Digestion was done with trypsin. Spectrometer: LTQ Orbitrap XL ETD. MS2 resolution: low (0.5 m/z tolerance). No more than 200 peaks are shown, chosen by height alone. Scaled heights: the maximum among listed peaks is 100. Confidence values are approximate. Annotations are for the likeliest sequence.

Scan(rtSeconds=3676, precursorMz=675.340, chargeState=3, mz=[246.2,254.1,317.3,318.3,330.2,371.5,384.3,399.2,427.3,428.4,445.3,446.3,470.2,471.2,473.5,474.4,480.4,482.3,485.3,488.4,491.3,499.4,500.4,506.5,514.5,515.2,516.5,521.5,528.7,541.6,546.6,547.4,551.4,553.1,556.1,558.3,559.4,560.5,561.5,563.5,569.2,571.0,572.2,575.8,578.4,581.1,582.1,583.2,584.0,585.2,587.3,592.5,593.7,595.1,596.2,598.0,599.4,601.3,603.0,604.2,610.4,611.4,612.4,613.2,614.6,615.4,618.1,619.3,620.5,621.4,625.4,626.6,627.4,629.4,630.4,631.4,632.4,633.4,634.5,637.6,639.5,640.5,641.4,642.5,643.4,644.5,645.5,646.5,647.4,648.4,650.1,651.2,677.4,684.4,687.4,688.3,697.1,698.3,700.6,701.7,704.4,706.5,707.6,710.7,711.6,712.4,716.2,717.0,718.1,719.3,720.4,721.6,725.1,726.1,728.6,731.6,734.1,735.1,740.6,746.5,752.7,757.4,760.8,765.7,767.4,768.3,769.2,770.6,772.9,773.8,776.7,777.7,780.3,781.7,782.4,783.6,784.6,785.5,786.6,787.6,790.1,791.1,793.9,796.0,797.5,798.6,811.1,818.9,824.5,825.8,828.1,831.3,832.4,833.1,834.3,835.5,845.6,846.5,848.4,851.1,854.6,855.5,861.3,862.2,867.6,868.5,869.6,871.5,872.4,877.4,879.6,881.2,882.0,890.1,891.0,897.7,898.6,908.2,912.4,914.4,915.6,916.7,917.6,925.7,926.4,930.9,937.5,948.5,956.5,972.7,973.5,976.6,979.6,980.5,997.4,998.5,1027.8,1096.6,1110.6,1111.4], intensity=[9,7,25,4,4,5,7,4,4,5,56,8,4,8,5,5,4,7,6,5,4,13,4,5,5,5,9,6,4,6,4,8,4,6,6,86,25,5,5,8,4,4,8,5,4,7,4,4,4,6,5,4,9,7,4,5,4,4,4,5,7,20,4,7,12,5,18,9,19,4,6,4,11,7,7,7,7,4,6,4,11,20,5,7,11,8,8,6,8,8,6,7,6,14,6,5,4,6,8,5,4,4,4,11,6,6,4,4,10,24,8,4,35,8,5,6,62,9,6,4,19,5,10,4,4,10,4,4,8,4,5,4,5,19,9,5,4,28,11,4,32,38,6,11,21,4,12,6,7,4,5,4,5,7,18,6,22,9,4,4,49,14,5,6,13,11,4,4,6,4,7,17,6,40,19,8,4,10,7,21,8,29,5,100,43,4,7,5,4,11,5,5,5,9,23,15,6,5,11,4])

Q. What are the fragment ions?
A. 246.2 (y2) | 317.3 (y3) | 445.3 (y4) | 558.3 (y5) | 785.5 (y7) | 614.6 (y11 2+) | 482.3 (b4) | 797.5 (b7) | 997.4 (b9) | 499.4 (b9 2+) | 1110.6 (b10) | 620.5 (b11 2+) | 684.4 (b12 2+) | 734.1 (b13 2+) | 790.1 (b14 2+) | 854.6 (b15 2+) | 890.1 (b16 2+) | 925.7 (b17 2+) | 611.4 (b11-H2O 2+) | 725.1 (b13-H2O 2+) | 446.3 (y4 13C) | 559.4 (y5 13C) | 786.6 (y7 13C) | 798.6 (b7 13C) | 998.5 (b9 13C) | 1111.4 (b10 13C)

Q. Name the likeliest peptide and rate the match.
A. EHSQSVEAELEQVIQAAR
Est. probability: 99%

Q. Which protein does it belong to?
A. serine C-palmitoyltransferase (TCDM_02494, V5BLV3), residues 422 to 439.

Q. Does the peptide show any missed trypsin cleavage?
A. No site was missed.

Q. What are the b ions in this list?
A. b4, b7, b9, b10, b11, b12, b13, b14, b15, b16 and b17.